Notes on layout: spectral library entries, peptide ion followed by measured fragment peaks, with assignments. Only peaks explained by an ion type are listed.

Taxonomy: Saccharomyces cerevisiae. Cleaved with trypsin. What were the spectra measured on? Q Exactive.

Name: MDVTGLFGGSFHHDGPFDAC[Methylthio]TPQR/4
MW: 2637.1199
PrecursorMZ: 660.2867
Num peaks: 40
183.112 4 int. VT-H2O
187.107 28 int. DV-CO
200.619 4 y3++
201.123 20 int. VT
215.102 14 int. DV
219.080 28 a2
226.118 5 int. PQ
240.133 6 int. VTG-H2O
247.074 100 b2
258.143 4 int. VTG
272.159 28 int. TGL
298.139 5 int. DVT-H2O
316.149 8 int. DVT
346.143 15 b3
373.171 4 int. DVTG
383.202 6 y3-NH3
400.229 76 y3
419.228 16 int. TGLF
447.188 4 b4
486.203 5 b5-H2O
501.279 35 y4
504.212 6 b5
650.274 55 y5
686.280 5 y12-H2O++
695.274 6 y12++
721.311 58 y6
763.820 5 y13++
803.385 38 b8-H2O
836.338 28 y7
909.373 12 y16++
937.884 26 y17++
938.381 45 y17++ isotope
983.396 6 y8
1011.432 29 y18++
1080.453 5 y9
1096.465 5 y20++
1096.967 12 y20++ isotope
1137.480 43 y10
1252.507 21 y11
1389.573 24 y12
Certainty: confident, 99%

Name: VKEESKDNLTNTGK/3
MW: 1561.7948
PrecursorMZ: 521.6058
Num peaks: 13
129.102 100 y1-H2O
130.086 4 y1-NH3
147.113 16 y1
204.133 5 y2
228.171 8 b2
305.181 5 y3
419.224 3 y4
539.278 3 y10++
633.348 3 y6
659.314 14 y12-H2O++
668.324 14 y12++
747.385 4 y7
862.419 6 y8
Certainty: confident, 99%

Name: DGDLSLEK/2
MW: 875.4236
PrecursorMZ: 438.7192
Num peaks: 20
84.045 7 imm(E-H2O)
84.081 26 imm(K-NH3)
86.097 100 imm(L/I)
88.039 11 a1
102.055 5 imm(E)
129.102 31 y1-H2O
130.086 15 y1-NH3
145.060 9 a2
147.112 16 y1
173.055 8 b2
173.128 8 int. LS-CO
183.112 5 int. LS-H2O
201.123 9 int. LS
258.144 7 y2-H2O
270.071 2 b3-H2O
276.156 4 y2
288.081 9 b3
389.239 4 y3
476.270 14 y4
589.349 6 y5
Certainty: confident, 99%

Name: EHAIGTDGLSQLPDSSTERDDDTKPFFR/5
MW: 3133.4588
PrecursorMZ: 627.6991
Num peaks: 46
216.097 64 int. SQ
217.134 6 int. PF-CO
230.150 3 int. TK
242.150 5 int. QL
245.129 4 int. PF
249.099 11 b2-H2O
267.108 19 b2
283.658 6 y4++
300.118 3 int. PDS
320.135 10 b3-H2O
322.188 3 y2
329.184 6 int. LSQ
338.144 22 b3
347.705 3 y5++
382.175 3 b8-H2O++
398.230 11 y6++
451.232 14 b4
455.744 3 y7++
469.255 4 y3
482.235 4 b10-H2O++
508.253 10 b5
513.256 3 y8++
549.283 5 y4-NH3
566.307 100 y4
567.602 3 y14+++
591.298 3 b6-H2O
638.292 49 y16+++
648.815 3 y10++
675.993 4 y17+++
706.316 4 b7-H2O
724.336 5 b7
763.344 14 b8-H2O
781.344 75 b8
795.444 21 y6
807.386 5 y13++
850.896 35 y14++
866.442 5 a9
876.426 9 y23+++
894.427 24 b9
910.484 10 y7
948.415 8 y16-NH3++
956.933 68 y16++
963.454 4 b10-H2O
1013.487 13 y17++
1091.522 11 b11-H2O
1109.538 10 b11
Certainty: confident, 99%

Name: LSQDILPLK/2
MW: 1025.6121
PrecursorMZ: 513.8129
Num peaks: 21
84.045 6 imm(Q-NH3)
84.081 10 imm(K-NH3)
86.097 100 imm(L/I)
101.071 10 imm(Q)
129.102 12 y1-H2O
130.086 7 y1-NH3
147.112 13 y1
173.128 12 a2
183.148 8 int. LP-CO
201.123 10 b2
211.143 7 int. LP
216.097 7 int. SQ
229.117 2 int. DI
331.122 4 int. SQD
357.248 38 y3
470.331 7 y4
583.416 2 y5
698.441 10 y6
809.474 3 y7-NH3
826.499 2 y7
913.531 9 y8
Certainty: confident, 99%

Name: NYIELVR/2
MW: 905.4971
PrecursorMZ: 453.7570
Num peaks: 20
72.081 13 imm(V)
84.045 5 imm(E-H2O)
86.097 100 imm(L/I)
87.056 5 a1
102.055 1 imm(E)
136.075 30 imm(Y)
175.119 9 y1
215.138 2 int. IE-CO
243.134 1 int. IE
250.118 30 a2
257.161 1 y2-NH3
274.187 3 y2
278.112 5 b2
356.217 1 int. IEL
387.271 10 y3
391.198 2 b3
498.303 3 y4-H2O
516.313 28 y4
629.396 31 y5
792.458 9 y6
Certainty: confident, 99%